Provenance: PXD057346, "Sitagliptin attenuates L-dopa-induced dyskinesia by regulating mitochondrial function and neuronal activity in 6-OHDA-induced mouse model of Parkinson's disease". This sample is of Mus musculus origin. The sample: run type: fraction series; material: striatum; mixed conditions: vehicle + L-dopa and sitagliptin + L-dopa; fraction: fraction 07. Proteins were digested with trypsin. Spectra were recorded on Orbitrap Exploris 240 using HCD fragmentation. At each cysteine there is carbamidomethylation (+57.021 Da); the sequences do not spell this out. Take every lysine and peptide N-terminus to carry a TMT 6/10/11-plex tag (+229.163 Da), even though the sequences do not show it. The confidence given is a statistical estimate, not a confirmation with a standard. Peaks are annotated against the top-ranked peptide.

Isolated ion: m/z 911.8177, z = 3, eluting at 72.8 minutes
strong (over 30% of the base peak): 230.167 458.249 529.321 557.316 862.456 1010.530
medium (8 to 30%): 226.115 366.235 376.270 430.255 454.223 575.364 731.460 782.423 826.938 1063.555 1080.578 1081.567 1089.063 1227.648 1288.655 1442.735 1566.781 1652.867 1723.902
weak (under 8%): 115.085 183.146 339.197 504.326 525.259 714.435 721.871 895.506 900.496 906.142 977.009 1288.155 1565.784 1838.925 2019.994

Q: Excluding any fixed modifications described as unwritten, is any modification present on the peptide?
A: No, none.

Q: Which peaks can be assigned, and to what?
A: 376.270 is y1, 504.326 is y2, 575.364 is y3, 731.460 is y4, 366.235 is y4++, 1080.578 is y7, 1227.648 is y8, 1442.735 is y10, 721.871 is y10++, 1652.867 is y12, 826.938 is y12++, 1723.902 is y13, 862.456 is y13++, 1838.925 is y14, 1089.063 is y17++, 458.249 is b3, 557.316 is b4, 782.423 is b6, 895.506 is b7, 1010.530 is b8, 1081.567 is b9, 714.435 is y4-NH3, 900.496 is y6-NH3, 1063.555 is b9-H2O, 430.255 is a3, 529.321 is a4, 906.142 is precursor-NH3+++, 226.115 is PQ internal, 339.197 is PQL internal, 454.223 is PQLD internal, 525.259 is PQLDA internal, 230.167 is tag ion

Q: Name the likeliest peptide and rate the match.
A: GGNVPQLDAPISQFYADRAQK [0.99]